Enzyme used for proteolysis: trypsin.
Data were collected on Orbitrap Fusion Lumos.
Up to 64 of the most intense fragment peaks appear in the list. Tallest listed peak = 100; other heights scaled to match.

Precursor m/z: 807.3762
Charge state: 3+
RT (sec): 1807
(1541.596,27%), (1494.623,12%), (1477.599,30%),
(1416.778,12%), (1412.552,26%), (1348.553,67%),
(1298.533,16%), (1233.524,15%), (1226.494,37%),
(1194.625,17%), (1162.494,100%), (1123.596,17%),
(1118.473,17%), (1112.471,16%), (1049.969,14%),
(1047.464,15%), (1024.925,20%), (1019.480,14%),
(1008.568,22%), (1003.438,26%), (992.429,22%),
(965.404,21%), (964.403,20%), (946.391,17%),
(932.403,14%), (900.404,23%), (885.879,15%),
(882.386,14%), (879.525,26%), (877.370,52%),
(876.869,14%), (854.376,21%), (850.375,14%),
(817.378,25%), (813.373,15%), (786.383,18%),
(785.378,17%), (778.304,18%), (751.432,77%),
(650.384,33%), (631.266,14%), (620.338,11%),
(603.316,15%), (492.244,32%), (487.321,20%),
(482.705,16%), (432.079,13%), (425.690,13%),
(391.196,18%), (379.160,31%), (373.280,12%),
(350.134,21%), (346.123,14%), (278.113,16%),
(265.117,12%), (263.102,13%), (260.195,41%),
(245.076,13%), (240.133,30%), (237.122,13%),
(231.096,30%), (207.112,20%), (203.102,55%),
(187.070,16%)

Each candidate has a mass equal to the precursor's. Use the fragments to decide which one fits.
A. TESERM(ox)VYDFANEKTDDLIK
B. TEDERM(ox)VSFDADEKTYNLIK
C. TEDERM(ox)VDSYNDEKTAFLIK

Select B (TEDERM(ox)VSFDADEKTYNLIK).

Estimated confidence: almost certain
Annotated peaks: y(2) = 260.195, y(3) = 373.280, y(4) = 487.321, y(5) = 650.384, y(6) = 751.432, y(7) = 879.525, y(8) = 1008.568, y(9) = 1123.596, y(10) = 1194.625, b(2) = 231.096, b(3) = 346.123, b(5) = 631.266, b(6) = 778.304, b(7) = 877.370, b(8) = 964.403, b(8)²⁺ = 482.705, b(10) = 1226.494, b(12) = 1412.552, b(13) = 1541.596, b(15)²⁺ = 885.879, b(7)-CH4SO = 813.373, b(8)-CH4SO = 900.404, b(8)-H2O = 946.391, b(9)-CH4SO = 1047.464, b(10)-CH4SO = 1162.494, b(12)-CH4SO = 1348.553, b(13)-CH4SO = 1477.599, b(15)-H2O²⁺ = 876.869, a(2) = 203.102, internal DA = 187.070, internal TY-CO = 237.122, internal ED = 245.076, internal FD = 263.102, internal TY = 265.117, internal YN = 278.113, internal SFD = 350.134, internal TYN = 379.160, internal YNL = 391.196, internal TYNL = 492.244, b(8) 13C = 965.404